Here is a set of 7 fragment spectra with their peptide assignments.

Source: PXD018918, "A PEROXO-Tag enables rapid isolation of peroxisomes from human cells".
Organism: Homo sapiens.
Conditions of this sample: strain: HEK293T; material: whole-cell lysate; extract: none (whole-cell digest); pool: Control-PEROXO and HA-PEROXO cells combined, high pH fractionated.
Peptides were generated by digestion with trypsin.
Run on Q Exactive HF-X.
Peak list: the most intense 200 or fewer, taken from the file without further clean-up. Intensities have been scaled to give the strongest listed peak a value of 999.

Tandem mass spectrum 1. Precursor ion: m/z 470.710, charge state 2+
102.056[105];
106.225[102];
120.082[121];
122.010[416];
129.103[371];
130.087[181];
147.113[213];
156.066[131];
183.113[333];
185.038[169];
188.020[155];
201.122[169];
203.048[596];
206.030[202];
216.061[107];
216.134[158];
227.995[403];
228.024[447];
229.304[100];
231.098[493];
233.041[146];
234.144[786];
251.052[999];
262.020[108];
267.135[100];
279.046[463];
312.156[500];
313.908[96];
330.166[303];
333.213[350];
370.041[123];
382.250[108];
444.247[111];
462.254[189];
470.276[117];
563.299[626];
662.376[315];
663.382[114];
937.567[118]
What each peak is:
* 251.05 = a2
* 234.14 = y2
* 563.30 = y5
* 312.16 = int. EVT-H2O
* 231.10 = int. TE
* 279.05 = b2
* 122.01 = a1
* 129.10 = y1-H2O
* 333.21 = y3
* 183.11 = int. VT-H2O
* 662.38 = y6
* 330.17 = int. EVT
* 147.11 = y1
* 462.25 = y4
* 130.09 = y1-NH3
* 201.12 = int. VT
* 216.13 = y2-H2O
* 663.38 = y6 isotope
* 444.25 = y4-H2O
* 102.06 = Imm-E
Match: C(mmts)EVTEVSK - very high
Molecular formula: C37H65N9O15S2
Calculated monoisotopic mass: 939.4042 Da
From protein: Activator of 90 kDa heat shock protein ATPase homolog 1 (AHSA1, O95433)

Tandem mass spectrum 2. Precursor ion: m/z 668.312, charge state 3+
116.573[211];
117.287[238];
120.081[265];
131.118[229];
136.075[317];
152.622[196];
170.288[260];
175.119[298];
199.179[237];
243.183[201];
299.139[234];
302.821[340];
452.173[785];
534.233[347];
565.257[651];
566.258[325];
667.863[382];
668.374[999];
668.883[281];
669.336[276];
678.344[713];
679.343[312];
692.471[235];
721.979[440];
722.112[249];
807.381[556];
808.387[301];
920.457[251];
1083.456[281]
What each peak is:
* 452.17 = y3
* 678.34 = y5
* 565.26 = y4
* 807.38 = y6
* 566.26 = y4 isotope
* 136.08 = Imm-Y
* 679.34 = y5 isotope
* 808.39 = y6 isotope
* 175.12 = y1
* 1083.46 = b10
* 920.46 = y7
* 299.14 = a2
Match: YYGGAEVVDEIELLC(mmts)QR - high
Molecular formula: C87H135N21O29S2
Calculated monoisotopic mass: 2001.9176 Da
From protein: Serine hydroxymethyltransferase, mitochondrial (SHMT2, P34897)

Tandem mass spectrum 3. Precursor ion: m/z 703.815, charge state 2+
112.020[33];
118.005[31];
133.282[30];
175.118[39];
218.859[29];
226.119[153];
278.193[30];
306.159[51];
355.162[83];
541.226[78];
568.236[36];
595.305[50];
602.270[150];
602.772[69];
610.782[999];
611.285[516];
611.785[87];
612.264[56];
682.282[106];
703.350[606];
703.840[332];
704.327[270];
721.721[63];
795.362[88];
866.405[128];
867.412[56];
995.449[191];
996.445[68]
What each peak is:
* 610.78 = y10²⁺
* 611.29 = y10²⁺ isotope
* 995.45 = y8
* 226.12 = int. PQ
* 602.27 = y10-NH3²⁺
* 866.41 = y7
* 682.28 = y5
* 795.36 = y6
* 611.79 = y10²⁺ 2nd isotope
* 355.16 = int. PQE
* 541.23 = b5
* 602.77 = y10-NH3²⁺ isotope
* 996.45 = y8 isotope
* 612.26 = b6
* 867.41 = y7 isotope
* 306.16 = y2
* 175.12 = y1
* 568.24 = y4
Match: ADPQEAINC(mmts)LMR - very high
Molecular formula: C56H95N17O19S3
Calculated monoisotopic mass: 1405.6152 Da
From protein: Alpha-soluble NSF attachment protein (NAPA, P54920)

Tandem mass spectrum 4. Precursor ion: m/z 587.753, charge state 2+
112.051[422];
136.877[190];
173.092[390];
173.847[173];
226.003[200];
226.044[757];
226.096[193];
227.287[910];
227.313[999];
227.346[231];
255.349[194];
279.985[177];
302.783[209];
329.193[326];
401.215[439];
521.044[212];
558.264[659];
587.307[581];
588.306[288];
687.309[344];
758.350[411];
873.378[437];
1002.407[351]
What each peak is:
* 558.26 = y6
* 873.38 = y9
* 758.35 = y8
* 173.09 = b2
* 1002.41 = y10
* 687.31 = y7
* 329.19 = y3
Match: ATEDAEGGDGPR - very high
Molecular formula: C45H71N15O22
Calculated monoisotopic mass: 1173.4898 Da
From protein: Arginine/serine-rich protein PNISR (PNISR, Q8TF01)

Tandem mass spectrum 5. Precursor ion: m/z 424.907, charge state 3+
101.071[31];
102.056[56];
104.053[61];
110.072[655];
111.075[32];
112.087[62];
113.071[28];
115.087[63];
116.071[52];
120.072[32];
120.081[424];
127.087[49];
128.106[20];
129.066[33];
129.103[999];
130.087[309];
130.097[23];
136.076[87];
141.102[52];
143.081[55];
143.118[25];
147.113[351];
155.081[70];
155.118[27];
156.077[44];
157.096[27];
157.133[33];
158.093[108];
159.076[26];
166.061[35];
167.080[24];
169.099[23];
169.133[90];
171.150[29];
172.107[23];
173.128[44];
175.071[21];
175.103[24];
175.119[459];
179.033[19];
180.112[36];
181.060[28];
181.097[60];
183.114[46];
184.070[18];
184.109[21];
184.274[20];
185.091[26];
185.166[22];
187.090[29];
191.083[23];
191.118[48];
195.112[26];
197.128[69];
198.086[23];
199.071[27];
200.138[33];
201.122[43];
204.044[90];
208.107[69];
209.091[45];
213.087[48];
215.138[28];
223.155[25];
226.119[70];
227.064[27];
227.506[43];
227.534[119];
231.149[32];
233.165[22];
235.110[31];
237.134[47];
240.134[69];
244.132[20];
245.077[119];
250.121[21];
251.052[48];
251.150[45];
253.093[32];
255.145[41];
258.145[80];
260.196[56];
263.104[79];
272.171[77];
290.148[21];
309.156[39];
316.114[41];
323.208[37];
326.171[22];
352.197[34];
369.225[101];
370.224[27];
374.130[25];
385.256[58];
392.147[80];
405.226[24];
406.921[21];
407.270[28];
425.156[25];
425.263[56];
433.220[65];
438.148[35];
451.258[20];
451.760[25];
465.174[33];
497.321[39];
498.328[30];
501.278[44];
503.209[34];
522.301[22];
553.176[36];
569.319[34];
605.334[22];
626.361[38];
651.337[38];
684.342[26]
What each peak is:
* 175.12 = y1
* 158.09 = y1-NH3
* 369.23 = y3
* 272.17 = y2
* 226.12 = b2
* 208.11 = b2-H2O
* 433.22 = b5-H2O
* 112.09 = Imm-R-NH3
* 102.06 = Imm-E
* 209.09 = b2-NH3
* 501.28 = b10²⁺
* 255.15 = y2-NH3
* 497.32 = y4
* 626.36 = y5
* 352.20 = y3-NH3
* 101.07 = a1
Match: QPAPGPVEKPPR - high
Molecular formula: C57H93N17O16
Calculated monoisotopic mass: 1271.6986 Da
From protein: Telomeric repeat-binding factor 2 (TERF2, Q15554)

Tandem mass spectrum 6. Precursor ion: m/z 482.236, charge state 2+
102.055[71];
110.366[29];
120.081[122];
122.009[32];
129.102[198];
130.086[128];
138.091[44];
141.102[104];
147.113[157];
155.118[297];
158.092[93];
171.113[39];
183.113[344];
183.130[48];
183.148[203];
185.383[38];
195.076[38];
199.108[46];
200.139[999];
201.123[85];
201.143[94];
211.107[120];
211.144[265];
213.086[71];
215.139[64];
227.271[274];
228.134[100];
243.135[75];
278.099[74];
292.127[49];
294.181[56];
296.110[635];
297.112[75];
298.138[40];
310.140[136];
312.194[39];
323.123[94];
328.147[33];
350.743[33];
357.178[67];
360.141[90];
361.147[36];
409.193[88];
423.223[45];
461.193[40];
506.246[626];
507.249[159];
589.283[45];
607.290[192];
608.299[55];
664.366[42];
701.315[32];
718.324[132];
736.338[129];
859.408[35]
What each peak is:
* 200.14 = a2
* 296.11 = y2
* 506.25 = y4
* 211.14 = int. PL
* 183.15 = int. PL-CO
* 129.10 = y1-H2O
* 607.29 = y5
* 507.25 = y4 isotope
* 147.11 = y1
* 718.32 = y6-H2O
* 736.34 = y6
* 130.09 = y1-NH3
* 211.11 = b2-NH3
* 228.13 = b2
* 201.14 = a2 isotope
* 360.14 = int. PLC(mmts)
* 409.19 = y3
* 243.14 = int. LE
* 297.11 = y2 isotope
* 278.10 = y2-H2O
* 102.06 = Imm-E
* 357.18 = b3
* 215.14 = int. LE-CO
* 294.18 = int. TPL-H2O
* 608.30 = y5 isotope
* 199.11 = int. TP
* 589.28 = y5-H2O
* 312.19 = int. TPL
* 171.11 = int. TP-CO
* 361.15 = int. PLC(mmts) isotope
Match: NLETPLC(mmts)K - very high
Molecular formula: C40H70N10O13S2
Calculated monoisotopic mass: 962.4565 Da
From protein: Adenylate kinase 2, mitochondrial (AK2, P54819)

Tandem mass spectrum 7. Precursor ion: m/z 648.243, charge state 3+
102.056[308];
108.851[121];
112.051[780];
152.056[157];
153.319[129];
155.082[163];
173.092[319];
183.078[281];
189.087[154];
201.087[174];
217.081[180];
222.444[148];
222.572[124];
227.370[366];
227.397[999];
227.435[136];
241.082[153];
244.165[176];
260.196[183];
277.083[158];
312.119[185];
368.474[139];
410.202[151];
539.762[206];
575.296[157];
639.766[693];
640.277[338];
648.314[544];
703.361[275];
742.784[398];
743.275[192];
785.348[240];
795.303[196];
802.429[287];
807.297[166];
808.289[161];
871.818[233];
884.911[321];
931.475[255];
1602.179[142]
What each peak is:
* 639.77 = y11²⁺
* 742.78 = y13²⁺
* 173.09 = a2
* 102.06 = a1
* 183.08 = b2-H2O
* 871.82 = y15²⁺
* 795.30 = y7
* 312.12 = b3-H2O
* 217.08 = y4-NH3²⁺
* 244.17 = y2
* 201.09 = b2
* 807.30 = y14²⁺
Match: EAEEGC(mmts)PEKESEEGC(mmts)PK - high
Molecular formula: C75H119N19O33S4
Calculated monoisotopic mass: 1941.7101 Da
From protein: 17S U2 SnRNP complex component HTATSF1 (HTATSF1, O43719)